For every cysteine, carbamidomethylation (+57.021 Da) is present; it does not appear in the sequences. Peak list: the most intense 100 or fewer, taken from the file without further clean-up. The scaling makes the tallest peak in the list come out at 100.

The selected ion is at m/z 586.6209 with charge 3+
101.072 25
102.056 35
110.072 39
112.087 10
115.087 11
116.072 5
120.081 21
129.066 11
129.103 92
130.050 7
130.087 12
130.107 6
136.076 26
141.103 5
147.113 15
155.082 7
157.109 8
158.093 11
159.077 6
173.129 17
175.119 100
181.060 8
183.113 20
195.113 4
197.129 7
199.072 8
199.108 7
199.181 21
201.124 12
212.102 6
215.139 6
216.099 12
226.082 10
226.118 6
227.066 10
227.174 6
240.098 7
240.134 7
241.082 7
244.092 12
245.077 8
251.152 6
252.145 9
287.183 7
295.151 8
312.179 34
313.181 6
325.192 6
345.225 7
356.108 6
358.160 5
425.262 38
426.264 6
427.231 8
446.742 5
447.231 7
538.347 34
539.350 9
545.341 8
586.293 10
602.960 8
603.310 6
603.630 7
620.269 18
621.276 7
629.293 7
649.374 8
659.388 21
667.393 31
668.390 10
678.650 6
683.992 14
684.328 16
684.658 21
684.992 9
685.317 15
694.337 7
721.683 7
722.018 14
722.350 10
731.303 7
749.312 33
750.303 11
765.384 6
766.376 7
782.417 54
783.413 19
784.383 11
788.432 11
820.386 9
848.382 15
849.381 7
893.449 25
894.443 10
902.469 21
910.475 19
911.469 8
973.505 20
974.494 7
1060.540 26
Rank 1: KSQM[+15.9949]EEVQDELIHR (0.99)
PTMs: oxidation on M4
Elemental formula: C72H120N22O27S
Explained intensity: 47%
From protein: Epidermal growth factor receptor kinase substrate 8 (EPS8, Q12929)
Protein positions: 684-697
Protein's organism: Homo sapiens
Neutral mass: 1756.841 Da
Stretches of unproven order: K1-E5
Fragment assignments:
  101.07 Q immonium
  102.06 E immonium
  110.07 H immonium
  112.09 R-NH3 immonium
  157.11 y1-H2O
  158.09 y1-NH3
  175.12 y1
  199.11 b2-NH3
  295.15 y2-NH3
  312.18 y2
  313.18 y2 M+1
  325.19 y5-H2O++
  358.16 EEV internal
  425.26 y3
  426.26 y3 M+1
  427.23 b4-CH4SO
  447.23 y7-NH3++
  538.35 y4
  539.35 y4 M+1
  620.27 b5
  621.28 b5 M+1
  649.37 y5-H2O
  667.39 y5
  668.39 y5 M+1
  685.32 b6-CH4SO
  731.30 b6-H2O
  749.31 b6
  765.38 y6-NH3
  782.42 y6
  784.38 b7-CH4SO
  820.39 a7
  848.38 b7
  849.38 b7 M+1
  893.45 y7-NH3
  910.48 y7

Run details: The sample under study is from Homo sapiens. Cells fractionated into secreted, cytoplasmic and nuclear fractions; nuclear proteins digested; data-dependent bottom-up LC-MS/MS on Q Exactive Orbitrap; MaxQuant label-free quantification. Experimental condition: material: primary fibroblasts; treatment: untreated control; extract: nuclear protein fraction; method: LC-MS/MS Q Exactive, data-dependent, label-free. Proteins were proteolysed with trypsin. The fragments were produced by HCD.